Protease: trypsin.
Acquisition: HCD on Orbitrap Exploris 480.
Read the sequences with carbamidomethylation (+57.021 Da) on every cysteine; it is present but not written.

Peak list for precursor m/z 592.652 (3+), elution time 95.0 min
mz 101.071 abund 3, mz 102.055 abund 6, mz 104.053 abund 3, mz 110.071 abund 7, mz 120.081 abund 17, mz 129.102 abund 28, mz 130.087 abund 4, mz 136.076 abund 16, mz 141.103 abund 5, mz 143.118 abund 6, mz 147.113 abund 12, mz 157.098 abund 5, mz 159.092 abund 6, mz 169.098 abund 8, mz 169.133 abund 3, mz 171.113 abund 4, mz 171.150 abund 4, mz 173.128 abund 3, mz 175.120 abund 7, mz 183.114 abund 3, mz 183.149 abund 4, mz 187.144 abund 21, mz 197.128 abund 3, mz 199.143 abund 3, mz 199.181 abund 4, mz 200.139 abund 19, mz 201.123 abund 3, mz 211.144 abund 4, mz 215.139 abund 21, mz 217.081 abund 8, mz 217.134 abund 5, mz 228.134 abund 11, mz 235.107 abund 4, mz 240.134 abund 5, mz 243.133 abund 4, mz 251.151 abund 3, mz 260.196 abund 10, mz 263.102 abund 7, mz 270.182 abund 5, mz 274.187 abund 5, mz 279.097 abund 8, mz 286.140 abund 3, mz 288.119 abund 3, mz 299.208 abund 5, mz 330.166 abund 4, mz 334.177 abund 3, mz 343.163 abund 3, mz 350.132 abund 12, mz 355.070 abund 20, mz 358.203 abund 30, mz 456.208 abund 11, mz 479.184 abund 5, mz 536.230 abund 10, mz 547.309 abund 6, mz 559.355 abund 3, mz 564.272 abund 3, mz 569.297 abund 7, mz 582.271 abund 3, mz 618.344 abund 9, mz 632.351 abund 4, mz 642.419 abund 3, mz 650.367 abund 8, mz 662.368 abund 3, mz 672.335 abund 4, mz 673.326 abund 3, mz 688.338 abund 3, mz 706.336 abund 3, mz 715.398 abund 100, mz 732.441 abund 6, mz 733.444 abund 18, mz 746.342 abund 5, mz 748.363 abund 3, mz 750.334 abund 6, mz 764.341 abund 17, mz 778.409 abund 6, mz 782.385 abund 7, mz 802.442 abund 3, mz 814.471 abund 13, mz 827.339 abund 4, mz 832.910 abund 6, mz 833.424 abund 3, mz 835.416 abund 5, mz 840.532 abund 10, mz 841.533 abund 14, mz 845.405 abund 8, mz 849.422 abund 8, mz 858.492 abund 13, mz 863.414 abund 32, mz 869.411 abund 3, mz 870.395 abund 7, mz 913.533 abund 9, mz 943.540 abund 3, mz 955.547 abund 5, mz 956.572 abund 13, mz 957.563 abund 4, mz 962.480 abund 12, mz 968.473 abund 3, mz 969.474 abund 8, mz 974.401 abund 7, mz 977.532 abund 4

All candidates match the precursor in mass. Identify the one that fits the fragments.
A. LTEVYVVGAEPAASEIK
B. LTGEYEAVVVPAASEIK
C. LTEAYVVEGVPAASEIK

LTGEYEAVVVPAASEIK, option B.

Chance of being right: 99%
Peaks accounted for:
m/z 102.055: Imm-E
m/z 129.102: y1-H2O+
m/z 130.087: y1-NH3+
m/z 136.076: Imm-Y
m/z 147.113: y1+
m/z 187.144: a2+
m/z 197.128: b2-H2O+
m/z 215.139: b2+
m/z 240.134: int. PAA
m/z 260.196: y2+
m/z 270.182: int. AVV
m/z 288.119: int. TGE
m/z 330.166: int. SEI
m/z 350.132: int. GEY
m/z 358.203: y7++
m/z 456.208: int. PAASE
m/z 547.309: y5+
m/z 564.272: b5+
m/z 618.344: y6+
m/z 715.398: y7+
m/z 746.342: b7-H2O+
m/z 764.341: b7+
m/z 814.471: y8+
m/z 835.416: a8+
m/z 845.405: b8-H2O+
m/z 863.414: b8+
m/z 913.533: y9+
m/z 962.480: b9+